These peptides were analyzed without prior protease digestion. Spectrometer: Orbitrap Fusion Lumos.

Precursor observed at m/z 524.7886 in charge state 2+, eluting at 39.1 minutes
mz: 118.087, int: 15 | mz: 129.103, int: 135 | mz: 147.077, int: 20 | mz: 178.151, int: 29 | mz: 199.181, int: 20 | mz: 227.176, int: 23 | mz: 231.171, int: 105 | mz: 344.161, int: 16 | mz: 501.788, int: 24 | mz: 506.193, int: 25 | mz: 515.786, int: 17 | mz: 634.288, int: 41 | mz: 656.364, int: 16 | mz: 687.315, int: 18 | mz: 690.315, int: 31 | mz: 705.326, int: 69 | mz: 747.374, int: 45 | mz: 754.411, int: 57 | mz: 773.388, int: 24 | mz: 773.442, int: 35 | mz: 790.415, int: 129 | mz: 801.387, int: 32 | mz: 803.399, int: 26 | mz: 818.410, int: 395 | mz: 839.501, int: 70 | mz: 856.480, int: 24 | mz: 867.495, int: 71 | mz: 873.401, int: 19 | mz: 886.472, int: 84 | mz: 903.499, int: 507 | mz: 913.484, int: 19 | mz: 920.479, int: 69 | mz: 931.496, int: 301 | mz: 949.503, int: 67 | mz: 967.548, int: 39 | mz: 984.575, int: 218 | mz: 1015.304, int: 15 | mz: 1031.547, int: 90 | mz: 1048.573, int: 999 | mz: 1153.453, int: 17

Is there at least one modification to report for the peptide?
The answer is yes: oxidation on M2.

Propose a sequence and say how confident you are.
KM(+15.99)DDKALLV - 99%

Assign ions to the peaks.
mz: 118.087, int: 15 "y1" | mz: 129.103, int: 135 "n/a" | mz: 147.077, int: 20 "n/a" | mz: 178.151, int: 29 "n/a" | mz: 199.181, int: 20 "n/a" | mz: 227.176, int: 23 "n/a" | mz: 231.171, int: 105 "y2" | mz: 344.161, int: 16 "b6-H2O++" | mz: 501.788, int: 24 "n/a" | mz: 506.193, int: 25 "b4" | mz: 515.786, int: 17 "parent-H2O++" | mz: 634.288, int: 41 "b5" | mz: 656.364, int: 16 "n/a" | mz: 687.315, int: 18 "b6-H2O" | mz: 690.315, int: 31 "n/a" | mz: 705.326, int: 69 "b6" | mz: 747.374, int: 45 "n/a" | mz: 754.411, int: 57 "b7-CH4SO" | mz: 773.388, int: 24 "n/a" | mz: 773.442, int: 35 "y7" | mz: 790.415, int: 129 "a7" | mz: 801.387, int: 32 "b7-NH3" | mz: 803.399, int: 26 "n/a" | mz: 818.410, int: 395 "b7" | mz: 839.501, int: 70 "n/a" | mz: 856.480, int: 24 "y8-CH4SO" | mz: 867.495, int: 71 "b8-CH4SO" | mz: 873.401, int: 19 "n/a" | mz: 886.472, int: 84 "n/a" | mz: 903.499, int: 507 "a8" | mz: 913.484, int: 19 "b8-H2O" | mz: 920.479, int: 69 "y8" | mz: 931.496, int: 301 "b8" | mz: 949.503, int: 67 "n/a" | mz: 967.548, int: 39 "n/a" | mz: 984.575, int: 218 "n/a" | mz: 1015.304, int: 15 "n/a" | mz: 1031.547, int: 90 "n/a" | mz: 1048.573, int: 999 "parent" | mz: 1153.453, int: 17 "n/a"

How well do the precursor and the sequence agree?
The error is -0.7 ppm, given a calculated m/z of 524.7890.

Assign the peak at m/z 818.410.
m/z 818.410 is b7: the first 7 residues (KMDDKAL), charge 1+.

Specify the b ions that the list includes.
b4, b5, b6, b7 and b8.